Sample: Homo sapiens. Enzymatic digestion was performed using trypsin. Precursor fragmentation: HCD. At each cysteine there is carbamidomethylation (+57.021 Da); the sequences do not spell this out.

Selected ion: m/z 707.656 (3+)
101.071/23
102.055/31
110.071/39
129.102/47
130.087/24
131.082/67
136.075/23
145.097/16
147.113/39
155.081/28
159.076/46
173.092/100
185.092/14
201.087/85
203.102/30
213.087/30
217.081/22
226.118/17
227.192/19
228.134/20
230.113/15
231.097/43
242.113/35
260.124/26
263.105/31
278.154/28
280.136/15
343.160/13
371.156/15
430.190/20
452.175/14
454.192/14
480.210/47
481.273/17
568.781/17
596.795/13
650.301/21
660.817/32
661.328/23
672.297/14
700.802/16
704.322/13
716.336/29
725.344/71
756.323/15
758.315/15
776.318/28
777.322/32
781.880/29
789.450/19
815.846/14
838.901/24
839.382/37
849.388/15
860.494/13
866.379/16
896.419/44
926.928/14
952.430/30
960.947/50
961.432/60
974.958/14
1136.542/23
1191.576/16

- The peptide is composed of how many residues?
  20 residues in total.

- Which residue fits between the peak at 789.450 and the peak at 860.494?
  The gap amounts to 71.044; the matching residue is alanine (A) at residue mass 71.037.

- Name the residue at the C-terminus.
  Residue: lysine (K).

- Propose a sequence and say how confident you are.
  AEEDNLEEDDTATSGRGLAK
Conf.: 99%

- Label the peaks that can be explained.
  imm. E (102.055), y1-H2O+ (129.102), y1-NH3+ (130.087), y1+ (147.113), a2+ (173.092), b2+ (201.087), int(ATS-H2O) (242.113), int(ATS) (260.124), int(DNL) (343.160), y10++ (481.273), y13++ (660.817), y14-H2O++ (716.336), y14++ (725.344), y15++ (781.880), y8+ (789.450), y16++ (838.901), y9+ (860.494), y17++ (896.419), b18++ (952.430), y18++ (960.947), y12+ (1191.576)

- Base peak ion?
  That's a2+ at m/z 173.092, in other words the first 2 residues (AE), charge 1+, minus CO.

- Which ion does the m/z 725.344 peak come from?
  The ion observed at m/z 725.344 is y14++. It represents the last 14 residues (EEDDTATSGRGLAK), charge 2+.

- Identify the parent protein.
  Protein bassoon (BSN, Q9UPA5), residues 852 to 871.